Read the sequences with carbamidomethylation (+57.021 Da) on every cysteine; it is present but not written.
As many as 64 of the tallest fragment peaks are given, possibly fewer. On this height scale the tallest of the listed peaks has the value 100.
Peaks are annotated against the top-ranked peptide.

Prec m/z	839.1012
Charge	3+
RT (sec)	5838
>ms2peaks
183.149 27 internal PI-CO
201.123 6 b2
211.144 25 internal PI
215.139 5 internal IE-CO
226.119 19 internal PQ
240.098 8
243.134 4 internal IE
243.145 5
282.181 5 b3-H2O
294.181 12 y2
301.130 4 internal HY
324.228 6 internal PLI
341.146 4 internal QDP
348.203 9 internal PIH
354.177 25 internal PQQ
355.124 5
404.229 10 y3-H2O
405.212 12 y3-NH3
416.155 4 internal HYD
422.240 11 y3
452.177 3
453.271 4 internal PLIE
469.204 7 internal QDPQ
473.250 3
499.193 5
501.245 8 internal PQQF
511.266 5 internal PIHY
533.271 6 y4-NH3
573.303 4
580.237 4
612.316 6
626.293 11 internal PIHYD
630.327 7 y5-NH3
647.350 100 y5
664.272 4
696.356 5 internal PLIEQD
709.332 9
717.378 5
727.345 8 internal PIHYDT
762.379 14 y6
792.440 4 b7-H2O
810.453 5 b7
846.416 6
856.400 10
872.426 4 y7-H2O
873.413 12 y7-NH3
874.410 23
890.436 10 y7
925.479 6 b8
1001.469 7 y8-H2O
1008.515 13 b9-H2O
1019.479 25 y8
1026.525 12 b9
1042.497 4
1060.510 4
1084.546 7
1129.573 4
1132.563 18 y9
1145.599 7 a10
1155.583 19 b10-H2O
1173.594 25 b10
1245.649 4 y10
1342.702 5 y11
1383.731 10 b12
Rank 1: ISVPIHYDTFPLIEQDPQQFK [99%]
Calculated mass: 2514.2795 Da; Share of listed intensity explained: 82%; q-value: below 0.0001; Protein's organism: Staphylococcus aureus

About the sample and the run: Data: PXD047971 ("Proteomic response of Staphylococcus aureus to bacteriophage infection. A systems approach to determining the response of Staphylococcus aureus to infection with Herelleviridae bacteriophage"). The specimen is from Staphylococcus aureus. The study asks how a phage-resistant clinical Staphylococcus aureus strain of sequence type 239 responds to infection with a Herelleviridae phage. Exponential cultures were either infected with phage vB_SauM-515A1 at MOI 10 or left uninfected for 30 min, in three biological replicates, and analysed by proteomics alongside transcriptomics. Cells were lysed with lysostaphin and deoxycholate, reduced with TCEP, alkylated with chloroacetamide, precipitated with chloroform-methanol, digested with trypsin and desalted on C18. Analysis was by nanoLC reversed-phase C18 on a Q Exactive HF-X with nano-ESI. Conditions of this sample: strain: SA191REV (sequence type 239); material: cells; medium: LB. The peptides come from proteins digested with trypsin.